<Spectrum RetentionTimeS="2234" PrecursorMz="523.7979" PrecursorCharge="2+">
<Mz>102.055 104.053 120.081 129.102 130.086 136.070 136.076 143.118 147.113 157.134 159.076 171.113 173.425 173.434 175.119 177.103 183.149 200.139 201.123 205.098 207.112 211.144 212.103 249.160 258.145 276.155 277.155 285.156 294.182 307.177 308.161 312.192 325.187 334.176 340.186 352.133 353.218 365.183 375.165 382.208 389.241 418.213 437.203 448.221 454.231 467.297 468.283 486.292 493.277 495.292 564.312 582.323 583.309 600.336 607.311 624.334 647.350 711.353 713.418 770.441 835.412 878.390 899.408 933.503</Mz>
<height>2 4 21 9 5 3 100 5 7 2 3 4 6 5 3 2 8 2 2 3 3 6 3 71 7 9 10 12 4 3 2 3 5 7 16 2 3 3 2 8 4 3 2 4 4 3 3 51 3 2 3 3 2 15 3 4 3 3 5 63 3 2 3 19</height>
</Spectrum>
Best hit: LYGINPLEK (99%)
Elemental formula: C49H79N11O14; Monoisotopic mass: 1045.5808 Da; Precursor error: +0.4 ppm; Share of listed intensity explained: 80%; Cleavages seen: 8 of 8; Precursor neutral mass: 1045.581 Da
Peak assignments:
y1	147.113
y2	276.155
y3	389.241
y4	486.292
y5	600.336
y6	713.418
y7	770.441
y8	933.503
b2	277.155
b3	334.176
y1-H2O	129.102
y1-NH3	130.086
y2-H2O	258.145
y4-H2O	468.283
y5-H2O	582.323
y5-NH3	583.309
a2	249.160
internal GI-CO	143.118
internal GI	171.113
internal PL-CO	183.149
internal PL	211.144
internal NP	212.103
internal GIN	285.156
internal INP	325.187
internal PLE	340.186
internal GINP	382.208
internal YGIN	448.221
internal NPLE	454.231
E immonium	102.055
Y immonium	136.076

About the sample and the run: Enzymatic digestion was performed using trypsin. The measurements used Orbitrap Fusion as the mass spectrometer and HCD for fragmentation.